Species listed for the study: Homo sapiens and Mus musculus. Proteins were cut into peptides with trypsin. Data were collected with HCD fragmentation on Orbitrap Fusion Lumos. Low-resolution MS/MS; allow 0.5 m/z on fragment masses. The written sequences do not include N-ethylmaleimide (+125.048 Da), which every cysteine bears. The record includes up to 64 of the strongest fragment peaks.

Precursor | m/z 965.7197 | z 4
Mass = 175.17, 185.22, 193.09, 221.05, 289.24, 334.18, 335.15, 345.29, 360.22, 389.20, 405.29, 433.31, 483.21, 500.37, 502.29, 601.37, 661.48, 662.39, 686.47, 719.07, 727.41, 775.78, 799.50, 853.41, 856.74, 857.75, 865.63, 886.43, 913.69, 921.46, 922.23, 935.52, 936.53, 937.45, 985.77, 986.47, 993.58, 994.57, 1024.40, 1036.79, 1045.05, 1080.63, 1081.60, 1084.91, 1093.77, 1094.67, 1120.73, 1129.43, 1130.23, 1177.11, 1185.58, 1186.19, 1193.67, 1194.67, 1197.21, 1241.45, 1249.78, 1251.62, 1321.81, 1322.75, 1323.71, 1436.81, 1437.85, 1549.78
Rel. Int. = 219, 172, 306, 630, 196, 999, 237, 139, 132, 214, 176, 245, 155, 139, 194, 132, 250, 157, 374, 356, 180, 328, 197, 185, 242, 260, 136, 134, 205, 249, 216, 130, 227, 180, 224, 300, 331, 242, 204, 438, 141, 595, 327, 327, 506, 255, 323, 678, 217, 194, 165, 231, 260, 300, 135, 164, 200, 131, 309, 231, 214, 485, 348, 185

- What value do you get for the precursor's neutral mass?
  3858.850 Da = 4 × (m/z − 1.00728).

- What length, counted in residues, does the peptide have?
  Peptide length = 35 residues.

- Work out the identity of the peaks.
  175.17 → y1
193.09 → a2
221.05 → b2
334.18 → b3
405.29 → a4
433.31 → b4
500.37 → y4
502.29 → b5-H2O
601.37 → b6-H2O
661.48 → y13²⁺
686.47 → y6
719.07 → y14²⁺
775.78 → y15²⁺
799.50 → y7
921.46 → y17²⁺
936.53 → y8
986.47 → y18²⁺
993.58 → y9
994.57 → y9 isotope
1036.79 → y19²⁺
1080.63 → y10
1081.60 → y10 isotope
1093.77 → y20²⁺
1129.43 → y21²⁺
1185.58 → y22²⁺
1193.67 → y11
1249.78 → y23²⁺
1321.81 → y13
1322.75 → y13 isotope
1436.81 → y14
1437.85 → y14 isotope
1549.78 → y15

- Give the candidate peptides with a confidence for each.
    GYLVSVDGYM[Oxidation]NM[Oxidation]QLANTEEYIDGALSGHLGEVLIR | 99%

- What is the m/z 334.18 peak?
  The signal at m/z 334.18 is annotated b3: the first 3 residues (GYL), charge 1+.

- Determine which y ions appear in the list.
  y1, y4, y6, y7, y8, y9, y10, y11, y13, y14, y15, y17, y18, y19, y20, y21, y22 and y23.

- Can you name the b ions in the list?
  b2, b3 and b4.